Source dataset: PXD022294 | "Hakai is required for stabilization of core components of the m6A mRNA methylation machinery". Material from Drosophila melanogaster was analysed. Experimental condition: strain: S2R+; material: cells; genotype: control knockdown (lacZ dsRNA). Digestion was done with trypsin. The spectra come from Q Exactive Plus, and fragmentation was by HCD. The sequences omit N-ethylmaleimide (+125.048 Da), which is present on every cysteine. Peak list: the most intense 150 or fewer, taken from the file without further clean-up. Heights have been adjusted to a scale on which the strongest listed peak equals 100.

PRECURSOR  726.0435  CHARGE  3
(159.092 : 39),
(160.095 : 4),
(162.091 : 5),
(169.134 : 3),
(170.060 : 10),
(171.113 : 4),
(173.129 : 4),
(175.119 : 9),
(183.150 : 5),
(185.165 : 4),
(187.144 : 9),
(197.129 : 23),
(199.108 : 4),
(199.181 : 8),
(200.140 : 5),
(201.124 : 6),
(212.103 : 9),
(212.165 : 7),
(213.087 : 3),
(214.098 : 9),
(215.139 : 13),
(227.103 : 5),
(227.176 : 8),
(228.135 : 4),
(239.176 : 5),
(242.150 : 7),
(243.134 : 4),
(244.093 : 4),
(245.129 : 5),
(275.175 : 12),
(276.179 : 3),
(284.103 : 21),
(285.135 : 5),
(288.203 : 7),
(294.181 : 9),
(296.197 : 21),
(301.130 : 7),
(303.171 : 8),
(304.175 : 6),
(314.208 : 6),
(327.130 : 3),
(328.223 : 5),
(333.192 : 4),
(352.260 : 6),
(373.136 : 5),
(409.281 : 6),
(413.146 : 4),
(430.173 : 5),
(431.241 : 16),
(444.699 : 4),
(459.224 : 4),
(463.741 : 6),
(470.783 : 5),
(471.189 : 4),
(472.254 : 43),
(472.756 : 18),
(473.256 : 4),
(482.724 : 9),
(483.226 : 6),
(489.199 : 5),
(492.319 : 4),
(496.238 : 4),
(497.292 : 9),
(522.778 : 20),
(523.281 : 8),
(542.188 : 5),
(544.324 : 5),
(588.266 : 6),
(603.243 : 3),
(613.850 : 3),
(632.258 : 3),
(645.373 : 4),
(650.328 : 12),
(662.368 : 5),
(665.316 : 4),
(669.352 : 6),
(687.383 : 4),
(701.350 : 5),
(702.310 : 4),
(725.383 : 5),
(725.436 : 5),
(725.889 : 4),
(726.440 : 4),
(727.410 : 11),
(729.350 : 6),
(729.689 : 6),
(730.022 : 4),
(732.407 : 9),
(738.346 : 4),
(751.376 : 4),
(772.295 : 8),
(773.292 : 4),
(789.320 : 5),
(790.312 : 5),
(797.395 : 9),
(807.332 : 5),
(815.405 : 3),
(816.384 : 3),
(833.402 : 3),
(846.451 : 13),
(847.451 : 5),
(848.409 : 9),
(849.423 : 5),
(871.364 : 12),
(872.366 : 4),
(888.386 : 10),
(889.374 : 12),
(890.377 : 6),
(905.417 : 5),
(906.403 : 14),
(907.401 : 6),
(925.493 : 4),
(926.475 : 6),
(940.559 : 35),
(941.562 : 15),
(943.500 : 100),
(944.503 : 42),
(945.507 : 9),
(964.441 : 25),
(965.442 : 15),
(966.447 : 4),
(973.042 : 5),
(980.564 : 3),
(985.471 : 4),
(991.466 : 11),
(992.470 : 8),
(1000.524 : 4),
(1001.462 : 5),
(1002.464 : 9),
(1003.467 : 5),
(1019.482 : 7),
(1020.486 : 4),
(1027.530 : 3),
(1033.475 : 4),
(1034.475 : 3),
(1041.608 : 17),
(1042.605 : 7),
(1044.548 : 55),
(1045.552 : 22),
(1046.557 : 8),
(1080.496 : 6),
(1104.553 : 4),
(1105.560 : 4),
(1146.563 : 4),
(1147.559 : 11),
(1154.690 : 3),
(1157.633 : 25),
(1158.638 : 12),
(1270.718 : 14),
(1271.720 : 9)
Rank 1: WNEEFTVLITPNSTLHFK
Reliability: 99%
Modified residues: none; Chemical formula: C102H150N24O29; Explained intensity: 59%; Backbone bonds with an ion: 13 of 17; Protein: E3 ubiquitin-protein ligase Su(dx) (Su(dx), Q9Y0H4); Precursor neutral mass: 2175.109 Da
Ions assigned:
* 294.181 = y2
* 431.241 = y3
* 544.324 = y4
* 645.373 = y5
* 732.407 = y6
* 846.451 = y7
* 943.500 = y8
* 472.254 = y8^2
* 1044.548 = y9
* 522.778 = y9^2
* 1157.633 = y10
* 1270.718 = y11
* 301.130 = b2
* 430.173 = b3
* 807.332 = b6
* 906.403 = b7
* 1019.482 = b8
* 925.493 = y8-18
* 926.475 = y8-17
* 463.741 = y8-17^2
* 1027.530 = y9-17
* 284.103 = b2-17
* 413.146 = b3-17
* 542.188 = b4-17
* 789.320 = b6-18
* 790.312 = b6-17
* 888.386 = b7-18
* 889.374 = b7-17
* 1002.464 = b8-17
* 171.113 = int TP-28
* 173.129 = int TV-28
* 187.144 = int IT-28
* 197.129 = int IT-18
* 199.108 = int TP
* 199.181 = int LI-28
* 201.124 = int TV
* 212.103 = int PN
* 215.139 = int IT
* 227.176 = int LI
* 244.093 = int NE
* 285.135 = int HF
* 296.197 = int TVL-18
* 314.208 = int TVL
* 328.223 = int LIT
* 373.136 = int NEE
* 650.328 = int PNSTLH
* 159.092 = Imm-W
* 160.095 = Imm-W M+1
* 472.756 = y8^2 M+1
* 473.256 = y8^2 M+2
* 523.281 = y9^2 M+1
* 847.451 = y7 M+1
* 890.377 = b7-17 M+1
* 907.401 = b7 M+1
* 944.503 = y8 M+1
* 945.507 = y8 M+2
* 1003.467 = b8-17 M+1
* 1020.486 = b8 M+1
* 1045.552 = y9 M+1
* 1046.557 = y9 M+2
* 1158.638 = y10 M+1
* 1271.720 = y11 M+1